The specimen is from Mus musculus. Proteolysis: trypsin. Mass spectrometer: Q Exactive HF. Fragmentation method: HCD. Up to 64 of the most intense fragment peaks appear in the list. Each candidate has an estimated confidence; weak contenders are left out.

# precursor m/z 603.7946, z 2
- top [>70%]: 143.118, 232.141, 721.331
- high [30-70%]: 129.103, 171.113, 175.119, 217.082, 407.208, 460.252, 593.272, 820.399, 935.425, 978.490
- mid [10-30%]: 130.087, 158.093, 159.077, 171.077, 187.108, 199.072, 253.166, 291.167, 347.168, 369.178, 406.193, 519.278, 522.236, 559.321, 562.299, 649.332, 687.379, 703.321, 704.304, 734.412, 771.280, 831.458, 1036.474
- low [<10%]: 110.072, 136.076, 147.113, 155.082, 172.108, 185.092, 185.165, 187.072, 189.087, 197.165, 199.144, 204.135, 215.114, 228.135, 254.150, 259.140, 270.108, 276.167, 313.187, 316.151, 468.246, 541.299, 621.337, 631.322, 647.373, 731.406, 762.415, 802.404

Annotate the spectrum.
* 143.118 = a2
* 158.093 = y1-NH3
* 159.077 = int. AD-CO
* 171.113 = b2
* 175.119 = y1
* 187.072 = int. AD
* 189.087 = int. TD-CO
* 199.072 = int. TD-H2O
* 217.082 = int. TD
* 228.135 = int. VQ
* 254.150 = b3-H2O
* 259.140 = y2-NH3
* 276.167 = y2
* 316.151 = int. TDV
* 369.178 = b4-H2O
* 407.208 = y3
* 468.246 = b5-H2O
* 522.236 = y4
* 593.272 = y5
* 703.321 = y6-H2O
* 704.304 = y6-NH3
* 721.331 = y6
* 820.399 = y7
* 935.425 = y8
* 1036.474 = y9

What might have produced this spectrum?
GLTDVQADMTR (99%)

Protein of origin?
Ciliary rootlet coiled-coil protein 2 (Crocc2, F6XLV1), residues 245 to 255.

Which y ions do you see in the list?
y1, y2, y3, y4, y5, y6, y7, y8 and y9.

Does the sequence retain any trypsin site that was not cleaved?
No, none.